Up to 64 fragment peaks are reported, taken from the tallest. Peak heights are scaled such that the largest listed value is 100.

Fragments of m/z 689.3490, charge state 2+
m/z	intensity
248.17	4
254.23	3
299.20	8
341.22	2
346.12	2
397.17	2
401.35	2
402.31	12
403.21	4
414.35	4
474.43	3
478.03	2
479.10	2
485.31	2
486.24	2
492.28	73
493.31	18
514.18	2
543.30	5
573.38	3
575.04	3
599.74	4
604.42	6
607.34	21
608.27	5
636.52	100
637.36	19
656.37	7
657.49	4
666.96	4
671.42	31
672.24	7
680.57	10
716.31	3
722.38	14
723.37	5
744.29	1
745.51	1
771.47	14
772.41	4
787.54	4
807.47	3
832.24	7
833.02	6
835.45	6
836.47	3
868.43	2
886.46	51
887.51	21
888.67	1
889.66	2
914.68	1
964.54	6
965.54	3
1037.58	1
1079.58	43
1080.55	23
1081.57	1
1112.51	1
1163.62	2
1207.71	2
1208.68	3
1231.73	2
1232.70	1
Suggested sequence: [+57.0215]-IKDEIDDPFTK (confidence 85%)
PTMs: carbamidomethylation on the N-terminus
Precursor mass error: +0.8 ppm
Share of listed intensity explained: 58%
Bond coverage: 8 of 10
Protein: SWI/SNF chromatin-remodeling complex subunit SWI1 (SWI1, P09547)
Location: 891-901
Organism: Saccharomyces cerevisiae
Residues the ladder does not order: P8-F9, T10-K11
Interpreted peaks:
m/z 248.17: y2
m/z 299.20: b2
m/z 414.35: b3
m/z 492.28: y4
m/z 493.31: y4 13C
m/z 543.30: b4
m/z 604.42: y10^2+
m/z 607.34: y5
m/z 608.27: y5 13C
m/z 656.37: b5
m/z 680.57: precursor-H2O^2+
m/z 722.38: y6
m/z 723.37: y6 13C
m/z 771.47: b6
m/z 772.41: b6 13C
m/z 835.45: y7
m/z 836.47: y7 13C
m/z 868.43: b7-H2O
m/z 886.46: b7
m/z 887.51: b7 13C
m/z 964.54: y8
m/z 1079.58: y9
m/z 1080.55: y9 13C
m/z 1112.51: b9-H2O

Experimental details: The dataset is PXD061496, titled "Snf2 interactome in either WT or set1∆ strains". Taxonomy: Saccharomyces cerevisiae. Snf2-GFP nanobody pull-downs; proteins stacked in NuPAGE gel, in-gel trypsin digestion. Conditions of this sample: material: Snf2-GFP affinity purification; extract: GFP nanobody pull-down, in-gel trypsin digest. Enzymatic digestion was performed using trypsin. Acquisition was done on Orbitrap Fusion. Expect fragment mass errors of up to 0.5 m/z.